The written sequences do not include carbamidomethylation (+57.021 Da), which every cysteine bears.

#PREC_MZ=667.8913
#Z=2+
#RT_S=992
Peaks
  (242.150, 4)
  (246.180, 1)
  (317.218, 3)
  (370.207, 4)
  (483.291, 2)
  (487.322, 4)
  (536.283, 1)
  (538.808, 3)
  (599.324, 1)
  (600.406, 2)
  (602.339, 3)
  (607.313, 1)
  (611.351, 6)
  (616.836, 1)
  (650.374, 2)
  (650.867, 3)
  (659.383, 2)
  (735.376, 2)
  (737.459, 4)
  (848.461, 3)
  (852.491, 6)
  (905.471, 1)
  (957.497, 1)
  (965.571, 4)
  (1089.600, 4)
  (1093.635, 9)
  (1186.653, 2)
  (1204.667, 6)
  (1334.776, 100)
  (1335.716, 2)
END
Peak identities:
y2: 246.180
y3: 317.218
y5: 487.322
y6: 600.406
y7: 737.459
y8: 852.491
y9: 965.571
y10: 1093.635
y11 2+: 611.351
b2: 242.150
b3: 370.207
b4: 483.291
b6: 735.376
b7: 848.461
b8: 905.471
b10: 1089.600
y10-NH3 2+: 538.808
y11-NH3: 1204.667
y11-H2O 2+: 602.339
parent-NH3 2+: 659.383
parent: 1334.776
Peptide: IQQIDHIGIAVK - very strong
Elemental formula: C60H103N17O17 | Cleavages seen: 10 of 11 | Species: Akkermansia muciniphila | Precursor neutral mass: 1333.768 Da | Residues whose order the peaks leave open: V11-K12

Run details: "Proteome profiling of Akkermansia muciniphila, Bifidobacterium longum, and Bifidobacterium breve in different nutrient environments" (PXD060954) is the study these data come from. Biological source: Akkermansia muciniphila ATCC BAA-835. Protein digestion was performed with trypsin. Note that the instrument was timsTOF Pro.